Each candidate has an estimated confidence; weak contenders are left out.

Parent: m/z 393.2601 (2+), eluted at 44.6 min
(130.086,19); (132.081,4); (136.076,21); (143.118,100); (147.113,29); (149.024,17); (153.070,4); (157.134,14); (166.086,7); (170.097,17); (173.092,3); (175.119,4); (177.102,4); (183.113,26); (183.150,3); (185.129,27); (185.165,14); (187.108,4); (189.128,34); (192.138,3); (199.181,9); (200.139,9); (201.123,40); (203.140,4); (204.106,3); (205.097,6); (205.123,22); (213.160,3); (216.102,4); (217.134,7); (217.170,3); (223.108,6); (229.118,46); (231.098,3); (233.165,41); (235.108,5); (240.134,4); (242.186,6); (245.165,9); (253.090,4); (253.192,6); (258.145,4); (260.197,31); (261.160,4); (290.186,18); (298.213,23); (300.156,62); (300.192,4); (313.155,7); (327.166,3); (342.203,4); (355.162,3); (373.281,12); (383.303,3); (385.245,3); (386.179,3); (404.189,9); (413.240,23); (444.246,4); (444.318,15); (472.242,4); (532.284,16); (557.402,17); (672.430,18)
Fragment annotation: 147.113 is y1 +K, 260.197 is y2 +I, 373.281 is y3 +L, 444.318 is y4 +A, 557.402 is y5 +L, 672.430 is y6 +D, 229.118 is b2 +LD, 342.203 is b3 +L, 413.240 is b4 +A, 130.086 is y1-NH3, 242.186 is y2-H2O, 201.123 is a2, 385.245 is a4, 298.213 is int(LAL), 300.156 is int(DLA)
Call: LDLALIK - confident
Modifications: none | Formula: C37H68N8O10 | Error: -0.2 ppm | Intensity explained: 39% | Cleavages seen: 6 of 6 | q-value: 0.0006 | Protein match: HtrA serine peptidase 4 (HTRA4, F6QQ32) | Protein positions: 252-258 | Protein's organism: Equus caballus

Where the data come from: Source species: Equus caballus. Conditions of this sample: material: synovial fluid; health: osteoarthritis; extract: ProteoMiner low-abundance protein enrichment, on-bead tryptic digest. Protease used: trypsin. Source instrument: Q Exactive.